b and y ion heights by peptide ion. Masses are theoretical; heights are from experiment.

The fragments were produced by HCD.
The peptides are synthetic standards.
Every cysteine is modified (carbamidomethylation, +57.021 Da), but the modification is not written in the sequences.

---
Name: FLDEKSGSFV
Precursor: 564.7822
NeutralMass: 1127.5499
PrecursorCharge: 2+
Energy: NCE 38
peaks:
  118.086: 83  # y1
  261.160: 64  # b2
  265.155: 62  # y2
  376.187: 49  # b3
  496.240: 10  # y5
  505.229: 9  # b4
  624.335: 90  # y6
  633.324: 9  # b5
  753.378: 45  # y7
  864.410: 20  # b8
  868.405: 100  # y8
  981.489: 25  # y9

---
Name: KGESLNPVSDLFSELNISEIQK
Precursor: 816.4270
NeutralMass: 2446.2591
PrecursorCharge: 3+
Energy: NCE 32
peaks:
  147.113: 20  # y1
  258.145: 21  # b5²⁺
  275.171: 24  # y2
  315.166: 9  # b3
  363.693: 19  # b7²⁺
  388.255: 28  # y3
  413.227: 26  # b8²⁺
  514.256: 23  # b10²⁺
  515.282: 13  # b5
  517.298: 31  # y4
  570.798: 17  # b11²⁺
  604.330: 90  # y5
  629.325: 95  # b6
  644.333: 10  # b12²⁺
  687.849: 6  # b13²⁺
  717.414: 38  # y6
  726.378: 9  # b7
  825.446: 35  # b8
  831.457: 90  # y7
  912.479: 10  # b9
  922.475: 9  # b17²⁺
  944.541: 54  # y8
  1027.505: 100  # b10
  1073.584: 24  # y9
  1140.589: 75  # b11
  1160.616: 58  # y10
  1287.658: 30  # b12
  1307.684: 29  # y11
  1374.690: 6  # b13
  1503.733: 13  # b14
  1622.827: 6  # y14

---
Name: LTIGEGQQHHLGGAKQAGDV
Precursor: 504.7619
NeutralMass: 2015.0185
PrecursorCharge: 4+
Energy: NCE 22
peaks:
  118.086: 3  # y1
  215.139: 18  # b2
  233.113: 1  # y2
  544.601: 2  # y16³⁺
  551.275: 1  # b10²⁺
  563.608: 30  # y17³⁺
  595.307: 6  # y12²⁺
  595.311: 6  # b18³⁺
  601.303: 100  # y18³⁺
  633.654: 12  # b19³⁺
  634.985: 36  # y19³⁺
  751.877: 3  # y15²⁺
  802.405: 1  # y9
  816.398: 2  # y16²⁺
  844.909: 12  # y17²⁺

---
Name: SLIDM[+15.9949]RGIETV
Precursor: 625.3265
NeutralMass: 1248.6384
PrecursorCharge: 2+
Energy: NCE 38
peaks:
  118.086: 34  # y1
  201.123: 100  # b2
  219.134: 58  # y2
  348.177: 3  # y3
  429.234: 3  # b4
  525.268: 3  # y9²⁺
  674.383: 28  # y6
  732.371: 3  # b6
  789.392: 14  # b7
  821.419: 28  # y7
  902.476: 11  # b8
  936.445: 38  # y8
  1031.519: 24  # b9
  1049.530: 21  # y9
  1132.567: 3  # b10

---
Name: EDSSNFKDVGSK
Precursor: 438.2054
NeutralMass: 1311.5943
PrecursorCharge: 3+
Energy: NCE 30
peaks:
  147.113: 60  # y1
  234.145: 12  # y2
  245.077: 5  # b2
  291.166: 45  # y3
  317.182: 7  # y6²⁺
  390.235: 51  # y4
  390.716: 38  # y7²⁺
  447.738: 39  # y8²⁺
  491.254: 76  # y9²⁺
  505.262: 55  # y5
  534.770: 100  # y10²⁺
  592.283: 37  # y11²⁺
  633.357: 25  # y6
  780.425: 19  # y7
  894.468: 7  # y8

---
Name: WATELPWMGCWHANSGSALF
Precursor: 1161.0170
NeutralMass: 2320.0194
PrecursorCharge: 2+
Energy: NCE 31
peaks:
  258.124: 59  # b2
  279.170: 12  # y2
  359.171: 44  # b3
  488.214: 43  # b4
  601.298: 35  # b5
  778.334: 10  # b12²⁺
  812.345: 4  # y14²⁺
  903.432: 32  # y9
  1089.511: 7  # y10
  1306.563: 28  # y12
  1437.604: 21  # y13
  1555.661: 32  # b12
  1623.683: 10  # y14
  1720.736: 100  # y15
  1833.820: 4  # y16

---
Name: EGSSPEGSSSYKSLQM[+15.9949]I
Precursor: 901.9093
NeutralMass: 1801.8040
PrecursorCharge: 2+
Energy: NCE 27
peaks:
  187.071: 1  # b2
  274.103: 2  # b3
  279.137: 45  # y2
  361.135: 9  # b4
  407.196: 16  # y3
  458.188: 5  # b5
  520.280: 3  # y4
  587.231: 8  # b6
  607.312: 6  # y5
  644.252: 2  # b7
  721.845: 100  # y13²⁺
  731.284: 4  # b8
  735.407: 14  # y6
  762.844: 6  # b15²⁺
  765.361: 18  # y14²⁺
  836.362: 18  # b16²⁺
  837.388: 4  # y16²⁺
  898.470: 11  # y7
  905.348: 1  # b10
  985.502: 14  # y8
  1068.412: 5  # b11
  1072.534: 21  # y9
  1159.566: 11  # y10
  1196.507: 2  # b12
  1216.588: 26  # y11
  1283.539: 3  # b13
  1345.630: 5  # y12
  1396.623: 10  # b14
  1442.683: 20  # y13
  1524.681: 8  # b15

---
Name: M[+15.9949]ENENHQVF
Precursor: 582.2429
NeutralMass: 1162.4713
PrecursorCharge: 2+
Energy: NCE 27
peaks:
  166.086: 32  # y1
  265.155: 13  # y2
  277.085: 17  # b2
  386.140: 4  # b6²⁺
  391.128: 7  # b3
  450.169: 100  # b7²⁺
  499.703: 36  # b8²⁺
  520.171: 5  # b4
  771.273: 11  # b6
  773.358: 5  # y6
  887.401: 28  # y7
  899.331: 21  # b7
  998.400: 16  # b8
  1016.443: 10  # y8

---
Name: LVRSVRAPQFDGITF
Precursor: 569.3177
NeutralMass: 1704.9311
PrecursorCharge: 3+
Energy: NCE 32
peaks:
  166.086: 68  # y1
  213.160: 1  # b2
  267.134: 43  # y2
  356.235: 1  # b6²⁺
  369.261: 1  # b3
  440.280: 1  # b8²⁺
  504.309: 6  # b9²⁺
  555.361: 1  # b5
  577.843: 3  # b10²⁺
  635.357: 48  # b11²⁺
  663.867: 83  # b12²⁺
  720.410: 100  # b13²⁺
  770.933: 51  # b14²⁺

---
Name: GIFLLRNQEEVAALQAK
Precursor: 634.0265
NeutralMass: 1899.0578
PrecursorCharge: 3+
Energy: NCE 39
peaks:
  147.113: 68  # y1
  171.113: 73  # b2
  218.150: 90  # y2
  230.150: 5  # y4²⁺
  318.181: 70  # b3
  346.208: 53  # y3
  431.265: 12  # b4
  459.293: 56  # y4
  530.330: 67  # y5
  600.815: 7  # y11²⁺
  600.822: 7  # b10²⁺
  601.367: 100  # y6
  678.865: 11  # y12²⁺
  700.435: 42  # y7
  700.450: 42  # b6
  735.407: 39  # y13²⁺
  791.949: 20  # y14²⁺
  814.493: 7  # b7
  829.478: 19  # y8
  865.483: 17  # y15²⁺
  942.552: 8  # b8
  958.520: 8  # y9
  1071.595: 19  # b9
  1200.622: 40  # y11
  1200.637: 40  # b10
  1356.723: 21  # y12